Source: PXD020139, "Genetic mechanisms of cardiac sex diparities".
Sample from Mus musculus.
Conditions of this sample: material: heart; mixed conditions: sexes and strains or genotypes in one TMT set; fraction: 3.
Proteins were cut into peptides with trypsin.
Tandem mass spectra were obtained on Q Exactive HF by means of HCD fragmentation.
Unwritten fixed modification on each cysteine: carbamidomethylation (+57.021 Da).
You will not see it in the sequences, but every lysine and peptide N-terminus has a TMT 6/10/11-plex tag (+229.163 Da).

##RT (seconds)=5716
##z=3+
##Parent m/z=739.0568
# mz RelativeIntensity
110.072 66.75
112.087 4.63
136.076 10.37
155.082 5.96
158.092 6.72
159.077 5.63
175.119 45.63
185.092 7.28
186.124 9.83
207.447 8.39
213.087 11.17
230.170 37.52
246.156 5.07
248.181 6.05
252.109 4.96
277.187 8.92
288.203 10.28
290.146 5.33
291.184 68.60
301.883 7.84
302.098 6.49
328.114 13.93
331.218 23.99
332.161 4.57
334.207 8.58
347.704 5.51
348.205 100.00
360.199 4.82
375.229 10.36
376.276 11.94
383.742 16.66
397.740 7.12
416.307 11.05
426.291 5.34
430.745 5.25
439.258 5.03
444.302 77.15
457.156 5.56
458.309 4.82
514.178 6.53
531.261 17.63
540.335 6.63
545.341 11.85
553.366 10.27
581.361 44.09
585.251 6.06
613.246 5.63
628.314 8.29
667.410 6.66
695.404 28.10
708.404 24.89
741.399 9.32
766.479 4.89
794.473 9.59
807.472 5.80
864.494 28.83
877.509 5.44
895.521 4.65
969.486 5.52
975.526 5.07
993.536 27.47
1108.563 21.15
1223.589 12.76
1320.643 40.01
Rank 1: TIHNVTPDDEGVYSVIAR
Estimated probability: 99%
Molecular formula: C94[13C]4H156N25[15N]O32; Monoisotopic mass: 2214.1484 Da; Share of listed intensity explained: 81%; Protein match: Titin (Ttn, A2ASS6); Residues: 9779-9796; Observed mass: 2214.149 Da
Annotated peaks: 175.119 y1; 246.156 y2; 458.309 y4; 545.341 y5; 708.404 y6; 807.472 y7; 864.494 y8; 993.536 y9; 1108.563 y10; 1223.589 y11; 1320.643 y12; 331.218 b1; 444.302 b2; 581.361 b3; 291.184 b3++; 695.404 b4; 348.205 b4++; 794.473 b5; 397.740 b5++; 895.521 b6; 158.092 y1-NH3; 975.526 y9-H2O; 426.291 b2-H2O; 877.509 b6-H2O; 439.258 b6-H2O++; 416.307 a2; 553.366 a3; 667.410 a4; 766.479 a5; 185.092 internal-PD-CO; 213.087 internal-PD; 252.109 internal-HN; 302.098 internal-DEG; 328.114 internal-PDD; 457.156 internal-PDDE; 514.178 internal-PDDEG; 613.246 internal-PDDEGV; 110.072 imm. H; 112.087 imm. R-NH3; 136.076 imm. Y; 230.170 tag ion